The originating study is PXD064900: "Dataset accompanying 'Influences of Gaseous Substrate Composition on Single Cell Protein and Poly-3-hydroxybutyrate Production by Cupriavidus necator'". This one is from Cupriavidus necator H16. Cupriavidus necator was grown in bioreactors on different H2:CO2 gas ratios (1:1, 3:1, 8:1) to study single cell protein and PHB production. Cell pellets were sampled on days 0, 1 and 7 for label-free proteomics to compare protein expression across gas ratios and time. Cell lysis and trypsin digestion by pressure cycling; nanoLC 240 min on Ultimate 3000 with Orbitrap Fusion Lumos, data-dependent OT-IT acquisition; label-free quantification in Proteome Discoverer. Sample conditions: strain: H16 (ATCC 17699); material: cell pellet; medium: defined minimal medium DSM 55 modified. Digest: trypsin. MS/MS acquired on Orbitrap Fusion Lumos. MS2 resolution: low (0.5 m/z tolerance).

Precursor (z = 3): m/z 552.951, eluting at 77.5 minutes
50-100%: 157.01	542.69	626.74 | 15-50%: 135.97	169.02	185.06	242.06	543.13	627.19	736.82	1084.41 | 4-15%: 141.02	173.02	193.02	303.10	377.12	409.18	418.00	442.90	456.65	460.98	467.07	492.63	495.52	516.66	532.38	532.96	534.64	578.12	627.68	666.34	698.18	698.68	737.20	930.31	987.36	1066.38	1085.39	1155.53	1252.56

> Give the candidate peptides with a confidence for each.
1. ALGYPAPGTYKEYAR, 99%

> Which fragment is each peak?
[(542.69, "y9 2+"), (157.01, "y1-H2O or a2"), (626.74, "y11 2+"), (1084.41, "y9"), (242.06, "b3"), (135.97, "imm. Y"), (185.06, "b2"), (736.82, "y13 2+"), (377.12, "a4"), (1085.39, "y9 isotope"), (578.12, "y10 2+"), (987.36, "y8"), (1252.56, "y11"), (1155.53, "y10"), (666.34, "y5"), (1066.38, "y9-H2O"), (409.18, "y3"), (456.65, "y7-H2O 2+"), (930.31, "y7")]

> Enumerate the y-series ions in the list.
y3, y5, y7, y8, y9, y10, y11 and y13.

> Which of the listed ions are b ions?
b2 and b3.